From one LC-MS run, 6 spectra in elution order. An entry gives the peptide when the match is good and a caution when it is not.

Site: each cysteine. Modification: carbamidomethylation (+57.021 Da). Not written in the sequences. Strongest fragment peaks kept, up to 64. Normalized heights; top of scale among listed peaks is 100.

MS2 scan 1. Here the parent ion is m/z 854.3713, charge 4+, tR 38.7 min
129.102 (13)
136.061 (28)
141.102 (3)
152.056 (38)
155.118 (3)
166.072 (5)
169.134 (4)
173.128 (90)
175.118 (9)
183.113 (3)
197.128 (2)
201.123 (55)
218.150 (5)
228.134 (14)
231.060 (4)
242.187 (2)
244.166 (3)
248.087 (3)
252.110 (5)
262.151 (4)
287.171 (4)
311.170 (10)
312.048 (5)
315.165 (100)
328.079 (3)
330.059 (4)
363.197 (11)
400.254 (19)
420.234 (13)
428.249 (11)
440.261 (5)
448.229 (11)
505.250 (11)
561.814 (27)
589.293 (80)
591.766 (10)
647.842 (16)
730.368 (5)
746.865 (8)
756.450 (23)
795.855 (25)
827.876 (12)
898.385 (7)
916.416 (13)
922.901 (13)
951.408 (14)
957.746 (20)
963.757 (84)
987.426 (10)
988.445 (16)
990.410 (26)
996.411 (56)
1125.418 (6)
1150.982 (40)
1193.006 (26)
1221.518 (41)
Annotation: 175.118: y(1) +R, 262.151: y(2) +S, 363.197: y(3) +T, 589.293: y(5) +PE, 996.411: y(27)³⁺, 201.123: b(2) +SL, 315.165: b(3) +N, 428.249: b(4) +I, 916.416: y(9)-H3PO4, 1125.418: y(10)-H2O, 827.876: y(16)-H3PO4²⁺, 951.408: y(18)-H3PO4²⁺, 1193.006: y(22)-H3PO4²⁺, 1221.518: y(23)-H3PO4²⁺, 183.113: b(2)-H2O, 173.128: a(2), 287.171: a(3), 400.254: a(4), 169.134: int. PV-CO, 197.128: int. PV, 228.134: int. LN, 252.110: int. NH, 311.170: int. PVN, 448.229: int. PVNH, 505.250: int. PVNHG
Top hit: SLNIPVNHGPQEESCGSSQLHENSGS[Phospho]PETSR
Assignment confidence: about even, 60%
Could also be: SLNIPVNHGPQEESCGSSQLHENS[Phospho]GSPETSR (less likely, 25%)
The doubt is over which residue is modified.
Protein: Receptor-interacting serine/threonine-protein kinase 2 (RIPK2, O43353) | Organism: Homo sapiens

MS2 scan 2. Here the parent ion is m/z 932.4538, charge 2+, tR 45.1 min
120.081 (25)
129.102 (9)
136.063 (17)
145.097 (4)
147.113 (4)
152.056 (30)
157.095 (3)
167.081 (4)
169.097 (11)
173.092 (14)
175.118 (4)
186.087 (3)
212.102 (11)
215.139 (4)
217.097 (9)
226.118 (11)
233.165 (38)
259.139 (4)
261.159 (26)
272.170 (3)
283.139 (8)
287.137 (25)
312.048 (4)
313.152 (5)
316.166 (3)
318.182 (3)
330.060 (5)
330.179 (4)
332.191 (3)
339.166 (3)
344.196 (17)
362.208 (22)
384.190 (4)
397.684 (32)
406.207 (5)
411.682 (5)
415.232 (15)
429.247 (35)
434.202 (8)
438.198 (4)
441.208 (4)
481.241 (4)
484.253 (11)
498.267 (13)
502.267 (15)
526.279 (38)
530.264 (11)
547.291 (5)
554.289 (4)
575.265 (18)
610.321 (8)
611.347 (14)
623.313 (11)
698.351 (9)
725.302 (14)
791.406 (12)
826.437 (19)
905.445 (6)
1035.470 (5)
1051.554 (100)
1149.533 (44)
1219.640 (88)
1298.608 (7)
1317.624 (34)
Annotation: 147.113: y(1) +K, 332.191: y(3) +NA, 429.247: y(4) +P, 1149.533: y(10), 575.265: y(10)²⁺, 1317.624: y(12) +PA, 261.159: b(2) +FI, 362.208: b(3) +T, 547.291: b(5) +AN, 129.102: y(1)-H2O, 498.267: y(5)-H3PO4, 611.347: y(6)-H3PO4, 826.437: y(8)-H3PO4, 1051.554: y(10)-H3PO4, 526.279: y(10)-H3PO4²⁺, 1219.640: y(12)-H3PO4, 610.321: y(12)-H3PO4²⁺, 344.196: b(3)-H2O, 415.232: b(4)-H2O, 530.264: b(5)-NH3, 698.351: b(7)-NH3, 233.165: a(2), 145.097: int. TA-CO, 169.097: int. PA, 173.092: int. TA, 186.087: int. AN, 212.102: int. NP, 215.139: int. IT, 226.118: int. PQ, 283.139: int. ANP, 287.137: int. TAN, 313.152: int. PQS, 384.190: int. TANP, 441.208: int. PQSQ, 481.241: int. PAPQS, 554.289: int. PQSQL, 120.081: immonium F
Top hit: FITANPAPQSQLS[Phospho]PNAK
Assignment confidence: almost certain, 99%
Intensity explained: 76% | Protein: Protein Tob2 (TOB2, Q14106) | Organism: Homo sapiens | Residues the ladder does not order: F1-I2, A4-N5, P6-A7, P8-S13, N15-A16

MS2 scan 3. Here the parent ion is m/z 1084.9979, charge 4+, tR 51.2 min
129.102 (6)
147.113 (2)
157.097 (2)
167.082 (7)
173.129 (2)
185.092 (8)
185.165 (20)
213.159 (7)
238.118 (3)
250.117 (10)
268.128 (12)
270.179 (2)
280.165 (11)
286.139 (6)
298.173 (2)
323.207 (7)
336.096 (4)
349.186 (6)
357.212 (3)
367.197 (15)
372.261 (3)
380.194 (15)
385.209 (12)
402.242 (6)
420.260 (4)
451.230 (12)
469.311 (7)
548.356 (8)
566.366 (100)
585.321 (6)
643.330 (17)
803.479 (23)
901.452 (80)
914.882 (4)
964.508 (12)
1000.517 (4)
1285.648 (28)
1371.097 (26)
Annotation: 147.113: y(1) +K, 372.261: y(3) +PK, 469.311: y(4) +P, 566.366: y(5) +P, 901.452: y(8) +PGT[Phospho], 451.230: y(8)²⁺, 1000.517: y(9) +V, 1285.648: y(12) +PST, 643.330: y(12)²⁺, 213.159: b(2) +VL, 129.102: y(1)-H2O, 803.479: y(8)-H3PO4, 402.242: y(8)-H3PO4²⁺, 185.165: a(2), 157.097: int. PS-CO, 167.082: int. PS-H2O, 185.092: int. PS, 268.128: int. PST-H2O, 280.165: int. LPS-H2O, 286.139: int. PST, 298.173: int. LPS, 323.207: int. PPK, 336.096: int. PGT[Phospho], 380.194: int. PGPQ, 385.209: int. PSIS, 420.260: int. PPPK
Top hit: VLPSISLS[Phospho]PGPQPPKS[Phospho]PGPHSEEEDEAEPSTVPGT[Phospho]PPPKK
Assignment confidence: less likely, 20%
Could also be: VLPS[Phospho]ISLS[Phospho]PGPQPPKSPGPHSEEEDEAEPSTVPGT[Phospho]PPPKK (less likely, 5%); VLPS[Phospho]ISLSPGPQPPKS[Phospho]PGPHSEEEDEAEPSTVPGT[Phospho]PPPKK (less likely, 5%); VLPSIS[Phospho]LS[Phospho]PGPQPPKSPGPHSEEEDEAEPSTVPGT[Phospho]PPPKK (less likely, 5%); anything else (more likely than not, 65%)
The doubt is over which residue is modified.

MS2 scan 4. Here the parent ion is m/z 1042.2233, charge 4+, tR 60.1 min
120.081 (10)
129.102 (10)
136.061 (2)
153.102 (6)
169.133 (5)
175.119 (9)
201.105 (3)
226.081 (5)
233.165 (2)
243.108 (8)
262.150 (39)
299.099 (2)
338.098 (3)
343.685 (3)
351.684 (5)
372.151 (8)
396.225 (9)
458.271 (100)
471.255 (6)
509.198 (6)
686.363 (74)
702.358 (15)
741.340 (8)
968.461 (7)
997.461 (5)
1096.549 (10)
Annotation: 175.119: y(1) +R, 262.150: y(2) +S, 458.271: y(4) +PV, 686.363: y(6) +PM, 343.685: y(6)²⁺, 243.108: b(2) +QN, 372.151: b(3) +E, 997.461: b(9), 226.081: b(2)-NH3, 509.198: b(5)-NH3, 396.225: int. PGLQ, 471.255: int. DVQK, 120.081: immonium F
Top hit: QNEPGLQTEDVQKPPLQM[Oxidation]DNSVFLDDDS[Phospho]NQPMPVSR with an M+1 precursor
Assignment confidence: less likely, 25%
Could also be: QNEPGLQTEDVQKPPLQM[Oxidation]DNS[Phospho]VFLDDDSNQPMPVSR with an M+1 precursor (less likely, 20%); QNEPGLQTEDVQKPPLQMDNS[Phospho]VFLDDDSNQPM[Oxidation]PVSR with an M+1 precursor (less likely, 10%); QNEPGLQT[Phospho]EDVQKPPLQM[Oxidation]DNSVFLDDDSNQPMPVSR with an M+1 precursor (less likely, 5%); anything else (about even, 40%)
The doubt is over which residue is modified.

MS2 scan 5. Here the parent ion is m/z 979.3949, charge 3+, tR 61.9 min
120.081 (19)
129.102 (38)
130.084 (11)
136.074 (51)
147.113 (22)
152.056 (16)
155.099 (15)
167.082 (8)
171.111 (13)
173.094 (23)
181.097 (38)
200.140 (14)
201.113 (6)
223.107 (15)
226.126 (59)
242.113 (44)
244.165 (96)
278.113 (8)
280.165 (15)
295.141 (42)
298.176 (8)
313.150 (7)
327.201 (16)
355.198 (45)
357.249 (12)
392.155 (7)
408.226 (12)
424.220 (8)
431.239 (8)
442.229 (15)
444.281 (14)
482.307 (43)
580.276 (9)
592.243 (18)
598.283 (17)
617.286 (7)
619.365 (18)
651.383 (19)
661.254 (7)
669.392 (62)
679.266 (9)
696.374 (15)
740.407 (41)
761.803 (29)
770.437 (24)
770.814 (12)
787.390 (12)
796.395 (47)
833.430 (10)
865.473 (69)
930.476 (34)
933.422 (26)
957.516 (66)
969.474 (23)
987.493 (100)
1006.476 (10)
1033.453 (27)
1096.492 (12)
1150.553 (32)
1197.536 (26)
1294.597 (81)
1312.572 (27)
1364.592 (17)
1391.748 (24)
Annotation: 147.113: y(1) +K, 244.165: y(2) +P, 357.249: y(3) +L, 444.281: y(4) +S, 669.392: y(6) +PQ, 770.437: y(7) +T, 930.476: y(8) +C, 987.493: y(9) +G, 1150.553: y(10) +Y, 1294.597: y(12) +GS, 796.395: y(15)²⁺ +PTV, 173.094: b(2) +TA, 129.102: y(1)-H2O, 130.084: y(1)-NH3, 651.383: y(6)-H2O, 969.474: y(9)-H2O, 787.390: y(15)-H2O²⁺, 242.113: b(3)-H3PO4, 355.198: b(4)-H3PO4, 442.229: b(5)-H3PO4, 280.165: int. PTV-H2O, 295.141: int. PQS-H2O, 298.176: int. PTV, 313.150: int. PQS, 136.074: immonium Y
Top hit: TAS[Phospho]ISSS[Phospho]PSEGT[Phospho]PTVGSYGCTPQSLPK
Assignment confidence: less likely, 30%
Could also be: TAS[Phospho]ISSS[Phospho]PS[Phospho]EGTPTVGSYGCTPQSLPK (less likely, 25%); TAS[Phospho]ISS[Phospho]S[Phospho]PSEGTPTVGSYGCTPQSLPK (less likely, 20%); anything else (less likely, 25%)
The doubt is over which residue is modified.

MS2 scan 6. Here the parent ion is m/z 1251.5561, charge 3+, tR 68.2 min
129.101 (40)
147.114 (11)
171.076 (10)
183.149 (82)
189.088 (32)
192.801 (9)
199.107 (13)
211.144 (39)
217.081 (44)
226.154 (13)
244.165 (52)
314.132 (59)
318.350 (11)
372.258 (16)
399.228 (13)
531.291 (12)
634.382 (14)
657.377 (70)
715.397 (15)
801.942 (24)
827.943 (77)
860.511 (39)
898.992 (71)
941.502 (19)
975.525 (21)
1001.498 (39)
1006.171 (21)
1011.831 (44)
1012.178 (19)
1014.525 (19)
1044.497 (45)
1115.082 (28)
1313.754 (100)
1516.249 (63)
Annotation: 147.114: y(1) +K, 244.165: y(2) +P, 372.258: y(3) +K, 860.511: y(8), 975.525: y(9) +D, 1313.754: y(12) +PIK, 657.377: y(12)²⁺, 827.943: y(15)²⁺ +PED, 217.081: b(2) +SE, 314.132: b(3) +P, 129.101: y(1)-H2O, 226.154: y(2)-H2O, 189.088: a(2), 183.149: int. PL-CO, 199.107: int. PT, 211.144: int. PL
Top hit: SEPLPTFNQFS[Phospho]PIS[Phospho]S[Phospho]PEPEDPIKDNGFGIKPK
Assignment confidence: about even, 50%
Could also be: SEPLPT[Phospho]FNQFS[Phospho]PISS[Phospho]PEPEDPIKDNGFGIKPK (less likely, 20%); SEPLPT[Phospho]FNQFS[Phospho]PIS[Phospho]SPEPEDPIKDNGFGIKPK (less likely, 10%); SEPLPT[Phospho]FNQFSPIS[Phospho]S[Phospho]PEPEDPIKDNGFGIKPK (less likely, 10%); anything else (less likely, 10%)
The doubt is over which residue is modified.
Protein: Zinc finger protein 592 (ZNF592, Q92610) | Organism: Homo sapiens

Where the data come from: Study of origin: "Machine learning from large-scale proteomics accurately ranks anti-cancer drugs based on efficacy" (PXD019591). The sample was taken from Homo sapiens. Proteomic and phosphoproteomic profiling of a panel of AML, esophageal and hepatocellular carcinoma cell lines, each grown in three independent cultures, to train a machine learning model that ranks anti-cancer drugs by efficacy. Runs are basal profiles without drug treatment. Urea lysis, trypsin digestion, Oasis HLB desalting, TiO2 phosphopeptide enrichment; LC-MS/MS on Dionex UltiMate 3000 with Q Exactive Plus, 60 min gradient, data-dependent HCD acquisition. Experimental condition: material: cancer cell line. Digested with trypsin. Acquisition was done on Q Exactive Plus.